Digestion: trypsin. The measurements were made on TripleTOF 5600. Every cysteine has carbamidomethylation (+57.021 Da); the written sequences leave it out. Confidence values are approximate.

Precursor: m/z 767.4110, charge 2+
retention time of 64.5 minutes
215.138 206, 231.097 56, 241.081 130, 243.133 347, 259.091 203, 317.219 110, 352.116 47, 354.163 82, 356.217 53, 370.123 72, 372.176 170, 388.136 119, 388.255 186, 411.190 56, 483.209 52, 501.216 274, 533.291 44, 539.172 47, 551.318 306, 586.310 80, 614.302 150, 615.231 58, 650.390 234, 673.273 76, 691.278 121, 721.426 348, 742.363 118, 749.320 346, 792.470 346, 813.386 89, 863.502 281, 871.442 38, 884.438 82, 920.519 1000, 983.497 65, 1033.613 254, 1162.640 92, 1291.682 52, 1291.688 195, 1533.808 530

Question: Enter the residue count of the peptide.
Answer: 15 residues.

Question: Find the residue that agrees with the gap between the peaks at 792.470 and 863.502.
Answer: The spacing comes out at 71.032. That corresponds to alanine (A), residue mass 71.037.

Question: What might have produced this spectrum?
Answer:
* IEEELGAAAVYAGLK, firm

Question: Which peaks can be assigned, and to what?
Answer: 215.138 = a2+; 231.097 = internal EE-CO; 241.081 = internal EE-H2O; 243.133 = b2+; 259.091 = internal EE; 317.219 = y3+; 354.163 = b3-H2O+; 370.123 = internal EEE-H2O; 372.176 = b3+; 388.136 = internal EEE; 388.255 = y4+; 483.209 = b4-H2O+; 501.216 = b4+; 551.318 = y5+; 586.310 = a5+; 614.302 = b5+; 650.390 = y6+; 721.426 = y7+; 742.363 = b7+; 792.470 = y8+; 813.386 = b8+; 863.502 = y9+; 884.438 = b9+; 920.519 = y10+; 983.497 = b10+; 1033.613 = y11+; 1162.640 = y12+; 1291.688 = y13+; 1533.808 = precursor+

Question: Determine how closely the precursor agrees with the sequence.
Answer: Error -0.8 ppm vs. calculated m/z 767.4116.